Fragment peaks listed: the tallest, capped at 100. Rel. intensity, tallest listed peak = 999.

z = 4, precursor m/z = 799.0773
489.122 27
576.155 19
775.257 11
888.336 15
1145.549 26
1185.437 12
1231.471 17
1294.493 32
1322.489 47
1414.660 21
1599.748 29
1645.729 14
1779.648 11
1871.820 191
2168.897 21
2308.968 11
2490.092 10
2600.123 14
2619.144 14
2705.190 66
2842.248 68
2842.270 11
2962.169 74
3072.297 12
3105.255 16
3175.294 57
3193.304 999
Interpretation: C[+119.0041]EHSQALHC[+57.0215]HPEAC[+57.0215]GPDATC[+57.0215]VNRPDGR
Confidence: high
Calculated mass: 3192.2801 Da
Intensity explained: 92%
Cleavages seen: 13 of 26
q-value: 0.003
From protein: Basement membrane-specific heparan sulfate proteoglycan core protein (HSPG2, P98160)
Species: Homo sapiens
Fragment ions: 489.12: b3, 576.16: b4, 775.26: b6, 888.34: b7, 1145.55: y10, 1185.44: b9, 1231.47: b21-H2O^2+, 1294.49: a10, 1322.49: b10, 1414.66: y13, 1645.73: y15, 1779.65: b14, 1871.82: y17, 2168.90: y19, 2490.09: y22, 2600.12: y23-H2O, 2705.19: y24, 2842.25: y25, 2962.17: b25, 3193.30: precursor

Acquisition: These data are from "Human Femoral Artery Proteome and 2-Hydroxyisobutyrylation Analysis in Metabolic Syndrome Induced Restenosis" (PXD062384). Species of origin: Homo sapiens. Digestion was done with trypsin. The mass spectrometer was timsTOF Pro. Fragments with a clear isotope pattern were recalculated as singly charged ions.